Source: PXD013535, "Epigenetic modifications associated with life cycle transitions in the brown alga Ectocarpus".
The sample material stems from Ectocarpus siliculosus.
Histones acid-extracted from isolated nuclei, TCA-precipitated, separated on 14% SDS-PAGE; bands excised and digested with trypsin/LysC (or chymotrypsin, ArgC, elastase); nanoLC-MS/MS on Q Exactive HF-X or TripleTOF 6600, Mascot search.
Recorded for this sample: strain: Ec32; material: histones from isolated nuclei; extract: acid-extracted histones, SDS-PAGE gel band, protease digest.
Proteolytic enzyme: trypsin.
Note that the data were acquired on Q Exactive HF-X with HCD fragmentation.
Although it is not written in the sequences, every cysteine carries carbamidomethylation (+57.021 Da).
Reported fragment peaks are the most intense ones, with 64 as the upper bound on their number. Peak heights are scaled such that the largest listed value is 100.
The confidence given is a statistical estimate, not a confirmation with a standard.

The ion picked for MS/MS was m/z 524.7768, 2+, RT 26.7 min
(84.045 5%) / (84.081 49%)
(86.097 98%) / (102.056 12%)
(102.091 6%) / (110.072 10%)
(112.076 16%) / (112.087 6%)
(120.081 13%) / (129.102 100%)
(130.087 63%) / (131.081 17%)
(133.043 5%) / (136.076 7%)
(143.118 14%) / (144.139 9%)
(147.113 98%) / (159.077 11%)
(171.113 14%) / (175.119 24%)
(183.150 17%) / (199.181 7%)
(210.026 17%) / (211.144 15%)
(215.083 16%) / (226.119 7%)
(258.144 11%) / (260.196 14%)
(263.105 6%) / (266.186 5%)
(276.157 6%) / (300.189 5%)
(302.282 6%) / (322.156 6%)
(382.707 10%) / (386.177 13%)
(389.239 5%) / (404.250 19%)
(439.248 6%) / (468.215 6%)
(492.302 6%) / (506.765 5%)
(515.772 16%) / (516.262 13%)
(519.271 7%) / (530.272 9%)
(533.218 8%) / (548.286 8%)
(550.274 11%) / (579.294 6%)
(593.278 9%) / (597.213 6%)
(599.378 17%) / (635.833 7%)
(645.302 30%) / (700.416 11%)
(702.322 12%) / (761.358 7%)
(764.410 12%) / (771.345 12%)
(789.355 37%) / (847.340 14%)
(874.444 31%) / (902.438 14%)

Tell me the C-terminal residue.
K = lysine.

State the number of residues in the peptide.
9 residues in total.

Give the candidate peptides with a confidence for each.
RLMEN(deam)GSIK
Reliability: very high, 99%

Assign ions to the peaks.
y_1-18 at 129.102 | y_1 at 147.113 | imm L/I at 86.097 | y_1-17 at 130.087 | imm K-17 at 84.081 | b_7 at 789.355 | a_8 at 874.444 | b_5 at 645.302 | y_4 at 404.250 | parent-18^2 at 515.772 | b_8 at 902.438 | y_2 at 260.196 | parent-17^2 at 516.262 | b_7-18^2 at 386.177 | imm E at 102.056 | b_6 at 702.322 | b_7-18 at 771.345 | GSI internal at 258.144 | b_4 at 530.272 | a_7 at 761.358 | y_5 at 519.271 | imm R-17 at 112.087 | imm E-18 at 84.045